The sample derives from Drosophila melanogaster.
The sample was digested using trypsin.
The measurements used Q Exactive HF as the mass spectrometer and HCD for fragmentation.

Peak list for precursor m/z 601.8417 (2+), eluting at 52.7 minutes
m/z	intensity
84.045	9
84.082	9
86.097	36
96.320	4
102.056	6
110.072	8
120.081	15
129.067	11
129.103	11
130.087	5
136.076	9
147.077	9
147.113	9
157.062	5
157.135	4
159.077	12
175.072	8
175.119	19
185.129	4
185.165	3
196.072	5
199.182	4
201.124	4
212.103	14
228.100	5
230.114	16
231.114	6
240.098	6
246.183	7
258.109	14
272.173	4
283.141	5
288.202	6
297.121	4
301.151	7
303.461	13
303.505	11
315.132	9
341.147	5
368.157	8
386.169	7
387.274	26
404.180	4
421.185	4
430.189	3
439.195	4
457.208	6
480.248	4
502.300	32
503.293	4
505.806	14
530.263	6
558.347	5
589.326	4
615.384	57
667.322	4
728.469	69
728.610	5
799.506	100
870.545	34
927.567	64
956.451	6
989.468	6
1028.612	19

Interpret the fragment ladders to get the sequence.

Precursor record: m/z 601.8417 | charge 2+ | neutral mass 1201.669 Da.

With water plus a proton (19.018) as the starting point, the y ladder from the C-terminus reads:
y1 175.119: +156.101 = R
y2 288.202: +113.083 = L/I
y3 387.274: +99.072 = V
y4 502.300: +115.026 = D
y5 615.384: +113.084 = L/I
y6 728.469: +113.085 = L/I
y7 799.506: +71.037 = A
y8 870.545: +71.039 = A
y9 927.567: +57.022 = G
y10 1028.612: +101.045 = T
Last y ion to MH+: 174.06 = a gap consistent with A + C, or S + S

We read the b series from the N-terminus, starting from a proton (1.007):
b2 175.072: +174.065 = a gap consistent with A + C, or S + S
b 404.180: +229.108 = a gap consistent with Q + T

These steps get as far as [174.065]TGAALLDVLR, leaving the gaps open. L stands for leucine or isoleucine, which have the same mass.

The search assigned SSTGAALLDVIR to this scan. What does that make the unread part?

The gap of 174.065 is SS, calculated 174.064.
Calculated mass 1201.667 Da; observed 1201.669 Da.

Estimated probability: 0.99
Peaks accounted for: 799.51: y7, 728.47: y6, 927.57: y9, 615.38: y5, 86.10: immonium L/I, 870.55: y8, 502.30: y4, 387.27: y3, 175.12: y1, 1028.61: y10, 230.11: int TGA, 212.10: int TGA-H2O, 505.81: y10-H2O 2+, 258.11: b3-H2O, 159.08: int TG, 129.07: int GA, 147.08: a2, 315.13: b4-H2O, 175.07: b2, 386.17: b5-H2O, 301.15: int TGAA, 288.20: y2, 457.21: b6-H2O, 157.06: b2-H2O, 404.18: b5, 157.14: int AL-CO, 185.13: int AL